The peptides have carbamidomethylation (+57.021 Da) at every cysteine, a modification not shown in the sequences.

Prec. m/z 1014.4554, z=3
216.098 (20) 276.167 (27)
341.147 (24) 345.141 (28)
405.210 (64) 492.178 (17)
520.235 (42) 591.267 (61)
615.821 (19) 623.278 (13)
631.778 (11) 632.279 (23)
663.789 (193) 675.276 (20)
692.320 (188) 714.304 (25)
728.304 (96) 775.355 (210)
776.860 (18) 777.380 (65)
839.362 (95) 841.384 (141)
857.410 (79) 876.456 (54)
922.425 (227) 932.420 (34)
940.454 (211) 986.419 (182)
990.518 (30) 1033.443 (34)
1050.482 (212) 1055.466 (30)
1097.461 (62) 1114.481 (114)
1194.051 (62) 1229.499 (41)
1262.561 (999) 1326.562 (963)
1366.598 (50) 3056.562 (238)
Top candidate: SQEM[Oxidation]VHLVNKESSETPDQFM[Oxidation]TADETR - confident
PTMs: oxidation on M4 and oxidation on M20; Formula: C124H197N35O50S2; Explained intensity: 86%; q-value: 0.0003; Order not shown by the fragments: S1-Q2, V5-H6, N9-E14, T25-R26
Peak assignments:
ion	m/z
b2	216.098
y2	276.167
internal PDQ	341.147
b3	345.141
y3	405.210
b4	492.178
y4	520.235
y5	591.267
y11²⁺	663.789
y6	692.320
y12²⁺	714.304
b6	728.304
y7-CH4SO	775.355
y7	839.362
b7	841.384
b8-CH4SO	876.456
y8-CH4SO	922.425
b8	940.454
y8	986.419
y9-CH4SO	1050.482
y9-NH3	1097.461
y9	1114.481
y10	1229.499
y11-CH4SO	1262.561
y11	1326.562

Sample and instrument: The proteins underwent trypsin digestion.